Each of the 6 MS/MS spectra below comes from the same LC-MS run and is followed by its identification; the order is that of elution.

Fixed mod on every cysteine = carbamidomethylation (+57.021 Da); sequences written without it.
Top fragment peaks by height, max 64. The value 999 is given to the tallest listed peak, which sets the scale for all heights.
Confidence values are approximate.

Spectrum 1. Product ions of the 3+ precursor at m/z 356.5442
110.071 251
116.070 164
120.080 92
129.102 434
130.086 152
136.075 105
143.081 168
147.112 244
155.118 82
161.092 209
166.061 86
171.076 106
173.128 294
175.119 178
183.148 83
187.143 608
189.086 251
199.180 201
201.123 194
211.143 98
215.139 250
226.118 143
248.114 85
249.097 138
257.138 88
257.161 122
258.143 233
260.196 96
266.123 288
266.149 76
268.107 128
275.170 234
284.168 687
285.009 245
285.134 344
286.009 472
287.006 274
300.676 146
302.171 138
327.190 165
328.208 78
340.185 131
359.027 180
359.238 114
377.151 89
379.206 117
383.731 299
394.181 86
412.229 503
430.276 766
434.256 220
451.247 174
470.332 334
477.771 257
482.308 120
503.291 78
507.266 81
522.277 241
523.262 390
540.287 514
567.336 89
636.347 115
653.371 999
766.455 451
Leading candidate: LSTLIQHQK (99%)
Calculated monoisotopic mass: 1066.6135 Da
Source protein: Zinc finger protein 517 (ZNF517, Q6ZMY9)
Order not shown by the fragments: none
Peak labels:
m/z 147.112: y1
m/z 275.170: y2
m/z 412.229: y3
m/z 540.287: y4
m/z 653.371: y5
m/z 327.190: y5 2+
m/z 766.455: y6
m/z 383.731: y6 2+
m/z 434.256: y7 2+
m/z 477.771: y8 2+
m/z 201.123: b2
m/z 302.171: b3
m/z 129.102: y1-H2O
m/z 130.086: y1-NH3
m/z 257.161: y2-H2O
m/z 258.143: y2-NH3
m/z 522.277: y4-H2O
m/z 523.262: y4-NH3
m/z 636.347: y5-NH3
m/z 173.128: a2
m/z 379.206: int IQH
m/z 394.181: int QHQ
m/z 507.266: int IQHQ
m/z 110.071: immonium H

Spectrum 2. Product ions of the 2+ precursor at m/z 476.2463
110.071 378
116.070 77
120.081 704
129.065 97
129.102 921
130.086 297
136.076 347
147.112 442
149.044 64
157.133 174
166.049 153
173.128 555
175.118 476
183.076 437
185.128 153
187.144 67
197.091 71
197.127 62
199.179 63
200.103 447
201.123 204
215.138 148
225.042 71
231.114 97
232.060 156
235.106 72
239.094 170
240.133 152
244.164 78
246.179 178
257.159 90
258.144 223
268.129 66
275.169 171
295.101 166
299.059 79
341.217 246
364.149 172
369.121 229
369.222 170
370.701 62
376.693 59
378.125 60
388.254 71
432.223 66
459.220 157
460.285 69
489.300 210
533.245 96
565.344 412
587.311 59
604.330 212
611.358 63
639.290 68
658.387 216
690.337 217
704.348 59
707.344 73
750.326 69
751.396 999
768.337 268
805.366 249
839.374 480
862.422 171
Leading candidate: AQFDTLQK with an M+1 precursor (90%)
Calculated monoisotopic mass: 949.4869 Da
Source protein: Tyrosine-protein kinase Yes (YES1, P07947)
Order not shown by the fragments: A1-Q2
Peak labels:
m/z 147.112: y1
m/z 275.169: y2
m/z 388.254: y3
m/z 489.300: y4
m/z 604.330: y5
m/z 751.396: y6
m/z 200.103: b2
m/z 129.102: y1-H2O
m/z 130.086: y1-NH3
m/z 257.159: y2-H2O
m/z 258.144: y2-NH3
m/z 862.422: y7-NH3
m/z 183.076: b2-NH3
m/z 364.149: int FDT
m/z 120.081: immonium F

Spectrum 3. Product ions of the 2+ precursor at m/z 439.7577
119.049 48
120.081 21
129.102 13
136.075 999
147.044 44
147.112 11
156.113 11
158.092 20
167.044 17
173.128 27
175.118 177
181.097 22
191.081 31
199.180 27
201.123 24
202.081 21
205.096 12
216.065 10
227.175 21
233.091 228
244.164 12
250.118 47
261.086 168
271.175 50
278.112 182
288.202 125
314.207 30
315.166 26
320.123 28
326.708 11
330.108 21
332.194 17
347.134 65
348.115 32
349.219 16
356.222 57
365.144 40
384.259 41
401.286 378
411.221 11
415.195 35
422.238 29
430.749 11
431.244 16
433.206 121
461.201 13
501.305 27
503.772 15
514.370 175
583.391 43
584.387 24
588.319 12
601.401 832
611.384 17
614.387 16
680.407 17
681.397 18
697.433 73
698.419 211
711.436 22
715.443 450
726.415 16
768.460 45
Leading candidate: YNSLLLR (98%)
Calculated monoisotopic mass: 877.5022 Da
Order not shown by the fragments: none
Peak labels:
m/z 175.118: y1
m/z 288.202: y2
m/z 401.286: y3
m/z 514.370: y4
m/z 601.401: y5
m/z 715.443: y6
m/z 278.112: b2
m/z 365.144: b3
m/z 158.092: y1-NH3
m/z 271.175: y2-NH3
m/z 384.259: y3-NH3
m/z 583.391: y5-H2O
m/z 697.433: y6-H2O
m/z 698.419: y6-NH3
m/z 349.219: y6-H2O 2+
m/z 261.086: b2-NH3
m/z 347.134: b3-H2O
m/z 348.115: b3-NH3
m/z 461.201: b4-NH3
m/z 250.118: a2
m/z 430.749: precursor-H2O 2+
m/z 431.244: precursor-NH3 2+
m/z 173.128: int SL-CO
m/z 199.180: int LL-CO
m/z 201.123: int SL
m/z 202.081: int NS
m/z 227.175: int LL
m/z 314.207: int SLL
m/z 315.166: int NSL
m/z 136.075: immonium Y

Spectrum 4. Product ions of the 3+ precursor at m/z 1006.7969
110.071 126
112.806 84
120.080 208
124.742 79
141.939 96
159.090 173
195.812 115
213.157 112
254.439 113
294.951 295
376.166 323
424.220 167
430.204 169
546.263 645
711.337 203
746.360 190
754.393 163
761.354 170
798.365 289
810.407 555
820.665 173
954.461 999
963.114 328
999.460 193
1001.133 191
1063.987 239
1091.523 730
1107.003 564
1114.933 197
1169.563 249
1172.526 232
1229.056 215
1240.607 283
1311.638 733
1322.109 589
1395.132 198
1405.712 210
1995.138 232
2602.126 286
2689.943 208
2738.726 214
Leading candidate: MPFGQLMSEFGGSGTGGWVHGVSFSASGSR with an M+1 precursor (90%)
Calculated monoisotopic mass: 3016.3596 Da
Source protein: Actin-related protein 2/3 complex subunit 1A (ARPC1A, Q92747)
Order not shown by the fragments: M1-P2, G4-Q5, S8-V19, G21-V22, F24-R30
Peak labels:
m/z 711.337: y7
m/z 798.365: y8
m/z 954.461: y10
m/z 1091.523: y11
m/z 546.263: y11 2+
m/z 1107.003: y23 2+
m/z 1172.526: y24 2+
m/z 1229.056: y25 2+
m/z 1395.132: y28 2+
m/z 376.166: b3
m/z 430.204: int PFGQ
m/z 110.071: immonium H
m/z 120.080: immonium F
m/z 159.090: immonium W

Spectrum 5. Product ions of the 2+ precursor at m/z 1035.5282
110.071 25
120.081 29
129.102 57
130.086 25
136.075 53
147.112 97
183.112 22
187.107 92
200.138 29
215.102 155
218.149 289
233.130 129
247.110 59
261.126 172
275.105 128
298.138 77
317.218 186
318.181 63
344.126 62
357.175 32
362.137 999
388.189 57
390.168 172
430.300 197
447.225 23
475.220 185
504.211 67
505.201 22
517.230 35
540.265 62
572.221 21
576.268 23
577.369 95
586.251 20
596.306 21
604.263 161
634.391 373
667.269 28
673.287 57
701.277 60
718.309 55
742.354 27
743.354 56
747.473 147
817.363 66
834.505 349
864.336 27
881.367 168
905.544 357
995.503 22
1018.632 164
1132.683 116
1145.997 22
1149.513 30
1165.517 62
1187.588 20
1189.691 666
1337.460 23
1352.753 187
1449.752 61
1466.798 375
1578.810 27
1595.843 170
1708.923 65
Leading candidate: DVM(ox)LENYGNLASLGFLVAK (99%)
Calculated monoisotopic mass: 2069.0503 Da
Source protein: Zinc finger protein 517 (ZNF517, Q6ZMY9)
Order not shown by the fragments: D1-V2, G8-N9
Peak labels:
m/z 147.112: y1
m/z 218.149: y2
m/z 317.218: y3
m/z 430.300: y4
m/z 577.369: y5
m/z 634.391: y6
m/z 747.473: y7
m/z 834.505: y8
m/z 905.544: y9
m/z 1018.632: y10
m/z 1189.691: y12
m/z 1352.753: y13
m/z 1466.798: y14
m/z 1595.843: y15
m/z 1708.923: y16
m/z 215.102: b2
m/z 362.137: b3
m/z 475.220: b4
m/z 604.263: b5
m/z 718.309: b6
m/z 881.367: b7
m/z 1165.517: b10
m/z 129.102: y1-H2O
m/z 130.086: y1-NH3
m/z 200.138: y2-H2O
m/z 1578.810: y15-NH3
m/z 298.138: b3-CH4SO
m/z 344.126: b3-H2O
m/z 540.265: b5-CH4SO
m/z 586.251: b5-H2O
m/z 701.277: b6-NH3
m/z 864.336: b7-NH3
m/z 187.107: a2
m/z 447.225: a4
m/z 576.268: a5
m/z 233.130: int M(ox)L-CO
m/z 247.110: int VM(ox)
m/z 261.126: int M(ox)L
m/z 318.181: int LGF
m/z 357.175: int LEN
m/z 390.168: int M(ox)LE
m/z 504.211: int M(ox)LEN
m/z 120.081: immonium F
m/z 136.075: immonium Y

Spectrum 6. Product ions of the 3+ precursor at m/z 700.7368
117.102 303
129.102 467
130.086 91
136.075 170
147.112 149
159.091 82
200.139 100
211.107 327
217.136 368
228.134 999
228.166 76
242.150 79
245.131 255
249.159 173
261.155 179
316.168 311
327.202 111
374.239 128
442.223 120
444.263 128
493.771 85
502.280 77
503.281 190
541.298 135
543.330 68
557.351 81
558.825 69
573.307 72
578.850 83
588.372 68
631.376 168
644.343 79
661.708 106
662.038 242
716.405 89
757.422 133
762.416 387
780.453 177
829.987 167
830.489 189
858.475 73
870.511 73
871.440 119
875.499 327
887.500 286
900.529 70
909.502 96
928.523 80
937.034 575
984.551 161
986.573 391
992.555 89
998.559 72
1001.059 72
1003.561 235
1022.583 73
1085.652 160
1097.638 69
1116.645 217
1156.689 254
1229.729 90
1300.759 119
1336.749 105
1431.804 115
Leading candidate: VQVDVKMAILQIMKELNK (99%)
Calculated monoisotopic mass: 2099.1847 Da
Source protein: Transcription intermediary factor 1-beta (TRIM28, Q13263)
Order not shown by the fragments: none
Peak labels:
m/z 147.112: y1
m/z 261.155: y2
m/z 374.239: y3
m/z 503.281: y4
m/z 631.376: y5
m/z 762.416: y6
m/z 875.499: y7
m/z 1003.561: y8
m/z 502.280: y8 2+
m/z 1116.645: y9
m/z 558.825: y9 2+
m/z 1229.729: y10
m/z 1300.759: y11
m/z 1431.804: y12
m/z 716.405: y12 2+
m/z 780.453: y13 2+
m/z 829.987: y14 2+
m/z 887.500: y15 2+
m/z 937.034: y16 2+
m/z 1001.059: y17 2+
m/z 228.134: b2
m/z 327.202: b3
m/z 541.298: b5
m/z 984.551: b9
m/z 1097.638: b10
m/z 129.102: y1-H2O
m/z 130.086: y1-NH3
m/z 858.475: y7-NH3
m/z 493.771: y8-NH3 2+
m/z 928.523: y16-NH3 2+
m/z 992.555: y17-NH3 2+
m/z 211.107: b2-NH3
m/z 200.139: a2
m/z 217.136: int IM-CO
m/z 242.150: int LQ
m/z 245.131: int IM
m/z 316.168: int MAI
m/z 444.263: int KMAI
m/z 830.489: y14 2+ M+1

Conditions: Sample: Homo sapiens. Enzyme: trypsin. Dissociation method: HCD.